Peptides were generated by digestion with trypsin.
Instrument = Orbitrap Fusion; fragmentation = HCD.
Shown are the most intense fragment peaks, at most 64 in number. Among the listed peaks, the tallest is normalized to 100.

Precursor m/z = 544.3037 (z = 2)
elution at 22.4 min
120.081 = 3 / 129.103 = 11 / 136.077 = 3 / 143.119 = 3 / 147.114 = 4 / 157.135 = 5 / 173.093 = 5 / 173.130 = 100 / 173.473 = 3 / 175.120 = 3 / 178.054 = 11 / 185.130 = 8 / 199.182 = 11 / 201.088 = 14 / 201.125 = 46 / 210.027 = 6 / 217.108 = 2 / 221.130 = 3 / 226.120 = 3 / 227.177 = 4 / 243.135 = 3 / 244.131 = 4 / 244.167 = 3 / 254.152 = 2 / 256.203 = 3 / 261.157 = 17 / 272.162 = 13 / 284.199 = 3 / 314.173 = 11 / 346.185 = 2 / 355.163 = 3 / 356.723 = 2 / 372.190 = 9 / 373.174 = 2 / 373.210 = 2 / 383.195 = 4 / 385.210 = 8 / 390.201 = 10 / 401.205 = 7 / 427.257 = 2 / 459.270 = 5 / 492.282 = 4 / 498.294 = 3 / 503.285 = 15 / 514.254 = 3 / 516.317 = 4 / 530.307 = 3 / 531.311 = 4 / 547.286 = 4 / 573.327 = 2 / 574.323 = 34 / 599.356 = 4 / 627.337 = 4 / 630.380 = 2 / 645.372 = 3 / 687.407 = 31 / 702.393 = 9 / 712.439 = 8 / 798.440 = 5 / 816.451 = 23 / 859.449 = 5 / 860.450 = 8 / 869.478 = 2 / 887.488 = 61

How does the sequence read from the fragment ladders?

The precursor's neutral mass is 1086.593 Da, given m/z 544.3037 and charge 2+.

y series, read from the C-terminus, starting from water plus a proton (19.018):
y1 147.114: +128.096 = K
y2 261.157: +114.043 = N
y3 390.201: +129.044 = E
y4 503.285: +113.084 = L/I
y5 574.323: +71.038 = A
y6 687.407: +113.084 = L/I
y7 816.451: +129.044 = E
y8 887.488: +71.037 = A
From the final y ion to the full peptide (MH+): 200.11 = a gap that fits L/I + S, or T + V (order open)

b fragments, read from the N-terminus, starting with one proton (1.007):
b2 201.125: +200.118 = a gap that fits L/I + S, or T + V (order open)
b3 272.162: +71.037 = A
b4 401.205: +129.043 = E

The steps fix [gap 200.118]AELALENK, where a mass stands for residues that they leave open. Mass does not tell L from I, so L stands for either.

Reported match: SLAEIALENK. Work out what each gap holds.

- SL: calculated 200.116, observed 200.118
Total: 1086.592 Da calculated, 1086.593 Da from the precursor.

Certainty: 0.95
Assigned peaks: 147.11 y1 | 261.16 y2 | 390.20 y3 | 503.29 y4 | 574.32 y5 | 687.41 y6 | 816.45 y7 | 887.49 y8 | 201.13 b2 | 272.16 b3 | 401.21 b4 | 129.10 y1-H2O | 244.13 y2-NH3 | 372.19 y3-H2O | 373.17 y3-NH3 | 798.44 y7-H2O | 869.48 y8-H2O | 492.28 y9-NH3^2+ | 254.15 b3-H2O | 383.20 b4-H2O | 173.13 a2 | 244.17 a3 | 373.21 a4 | 157.14 int. LA-CO | 173.09 int. AE-CO | 185.13 int. LA | 201.09 int. AE | 243.14 int. EI | 314.17 int. LAE | 385.21 int. AEIA | 427.26 int. LAEI